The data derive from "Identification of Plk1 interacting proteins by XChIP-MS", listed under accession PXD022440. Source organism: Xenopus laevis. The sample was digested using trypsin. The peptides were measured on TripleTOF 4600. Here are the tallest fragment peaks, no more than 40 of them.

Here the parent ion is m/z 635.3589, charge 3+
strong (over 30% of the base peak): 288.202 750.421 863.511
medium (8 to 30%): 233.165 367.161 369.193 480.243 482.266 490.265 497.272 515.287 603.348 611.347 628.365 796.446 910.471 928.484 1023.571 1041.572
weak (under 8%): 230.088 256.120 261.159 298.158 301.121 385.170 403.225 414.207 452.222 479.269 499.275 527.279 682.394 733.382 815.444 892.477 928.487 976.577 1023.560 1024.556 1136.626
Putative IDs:
#1 QATTIIADNIIFLSDLR (99%)
Mods: none
Calculated mass: 1903.0415 Da
Precursor mass error: +7.0 ppm
Matched intensity: 77%
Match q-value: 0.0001
Protein's organism: Xenopus laevis
Annotated peaks: 233.165 (int IF-CO) | 261.159 (int IF) | 288.202 (y2) | 385.170 (b4-NH3) | 403.225 (y3) | 490.265 (y4) | 497.272 (b5-H2O) | 515.287 (b5) | 603.348 (y5) | 611.347 (b6-NH3) | 628.365 (b6) | 682.394 (b7-NH3) | 733.382 (y6-NH3) | 750.421 (y6) | 863.511 (y7) | 910.471 (b9-H2O) | 928.484 (b9) | 976.577 (y8) | 1023.560 (b10-H2O) | 1024.556 (b10-NH3) | 1041.572 (b10) | 1136.626 (b11-H2O)